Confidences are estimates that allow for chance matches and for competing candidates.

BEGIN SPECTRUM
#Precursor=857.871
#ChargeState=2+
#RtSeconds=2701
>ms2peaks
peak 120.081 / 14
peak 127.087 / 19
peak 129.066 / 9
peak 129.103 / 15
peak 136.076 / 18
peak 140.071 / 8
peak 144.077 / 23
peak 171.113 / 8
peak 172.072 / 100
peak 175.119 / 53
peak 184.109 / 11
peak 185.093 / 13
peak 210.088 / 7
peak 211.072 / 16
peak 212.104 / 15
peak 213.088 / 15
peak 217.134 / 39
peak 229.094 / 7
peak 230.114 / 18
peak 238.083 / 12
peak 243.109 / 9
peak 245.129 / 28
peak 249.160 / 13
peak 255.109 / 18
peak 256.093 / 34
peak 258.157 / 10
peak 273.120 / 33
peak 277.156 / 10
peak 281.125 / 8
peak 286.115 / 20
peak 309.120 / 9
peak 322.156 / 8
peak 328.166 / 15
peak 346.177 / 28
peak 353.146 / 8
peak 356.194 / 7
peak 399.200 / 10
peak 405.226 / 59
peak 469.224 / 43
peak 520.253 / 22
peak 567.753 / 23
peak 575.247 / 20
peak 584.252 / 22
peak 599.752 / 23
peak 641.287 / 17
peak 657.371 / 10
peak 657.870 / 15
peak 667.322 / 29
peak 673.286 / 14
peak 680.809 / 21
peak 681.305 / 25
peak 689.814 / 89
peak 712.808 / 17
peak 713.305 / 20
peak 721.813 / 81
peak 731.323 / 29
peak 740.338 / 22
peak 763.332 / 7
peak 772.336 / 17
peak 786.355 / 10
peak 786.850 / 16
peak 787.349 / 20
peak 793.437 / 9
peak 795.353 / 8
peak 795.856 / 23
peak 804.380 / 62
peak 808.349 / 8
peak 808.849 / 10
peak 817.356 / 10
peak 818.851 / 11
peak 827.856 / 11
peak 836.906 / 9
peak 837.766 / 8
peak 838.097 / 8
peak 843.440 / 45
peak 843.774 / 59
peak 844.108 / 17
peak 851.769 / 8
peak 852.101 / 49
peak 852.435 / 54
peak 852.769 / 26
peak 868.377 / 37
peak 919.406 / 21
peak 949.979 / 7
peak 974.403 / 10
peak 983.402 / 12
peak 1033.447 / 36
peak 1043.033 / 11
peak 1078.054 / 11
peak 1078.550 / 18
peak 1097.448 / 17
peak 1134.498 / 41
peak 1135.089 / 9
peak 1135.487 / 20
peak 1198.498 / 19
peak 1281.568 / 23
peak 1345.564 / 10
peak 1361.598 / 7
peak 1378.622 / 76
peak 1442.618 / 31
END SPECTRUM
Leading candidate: (carb)-QTPFTNDHFDFM(ox)R (0.90)
Modifications: carbamylation on the N-terminus and oxidation on M12; Formula: C75H103N21O24S; Calculated mass: 1713.7206 Da; Share of listed intensity explained: 58%; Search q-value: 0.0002
Peak identities: 120.081 [imm. F]; 144.077 [a1]; 172.072 [b1]; 175.119 [y1]; 255.109 [b2-H2O]; 256.093 [b2-NH3]; 258.157 [y2-CH4SO]; 273.120 [b2]; 322.156 [y2]; 328.166 [TPF-H2O internal]; 346.177 [TPF internal]; 353.146 [b3-NH3]; 405.226 [y3-CH4SO]; 469.224 [y3]; 520.253 [y4-CH4SO]; 567.753 [y9-CH4SO^2+]; 575.247 [PFTND internal]; 584.252 [y4]; 599.752 [y9^2+]; 641.287 [y10-CH4SO^2+]; 667.322 [y5-CH4SO]; 673.286 [y10^2+]; 689.814 [y11-CH4SO^2+]; 712.808 [y11-H2O^2+]; 713.305 [y5-H2O]; 721.813 [y11^2+]; 731.323 [y5]; 740.338 [y12-CH4SO^2+]; 763.332 [y12-H2O^2+]; 772.336 [y12^2+]; 804.380 [y6-CH4SO]; 868.377 [y6]; 919.406 [y7-CH4SO]; 983.402 [y7]; 1033.447 [y8-CH4SO]; 1097.448 [y8]; 1134.498 [y9-CH4SO]; 1198.498 [y9]; 1281.568 [y10-CH4SO]; 1345.564 [y10]; 1378.622 [y11-CH4SO]; 1442.618 [y11]

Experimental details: The specimen is from Candidatus Nitrospira inopinata. Enzymatic digestion was performed using trypsin. Spectra from Q Exactive HF, fragmentation method HCD.